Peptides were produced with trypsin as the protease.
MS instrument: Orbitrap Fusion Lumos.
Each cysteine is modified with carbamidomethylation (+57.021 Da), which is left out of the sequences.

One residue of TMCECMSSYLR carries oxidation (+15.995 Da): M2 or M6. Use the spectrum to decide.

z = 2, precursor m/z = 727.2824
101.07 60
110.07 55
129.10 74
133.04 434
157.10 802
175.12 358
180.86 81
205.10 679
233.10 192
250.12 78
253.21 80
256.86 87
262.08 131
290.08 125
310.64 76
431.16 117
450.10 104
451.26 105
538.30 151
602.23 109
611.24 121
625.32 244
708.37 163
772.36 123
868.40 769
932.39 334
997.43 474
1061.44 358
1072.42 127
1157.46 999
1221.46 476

Site = M6; peptide = TMCECM(+15.99)SSYLR. The fragment evidence, y_7 at 932.39, y_8 at 1061.44 and y_9 at 1221.46, agrees with M6 but not with M2.

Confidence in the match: 99%
Fragment annotation:
mz,ion
175.12,y_1
451.26,y_3
538.30,y_4
625.32,y_5
772.36,y_6
932.39,y_7
1061.44,y_8
1221.46,y_9
611.24,y_9++
233.10,b_2
708.37,y_6-CH4SO
868.40,y_7-CH4SO
997.43,y_8-CH4SO
1157.46,y_9-CH4SO
602.23,y_9-H2O++
205.10,a_2
262.08,int. CE-CO
290.08,int. CE
133.04,C(cam) immonium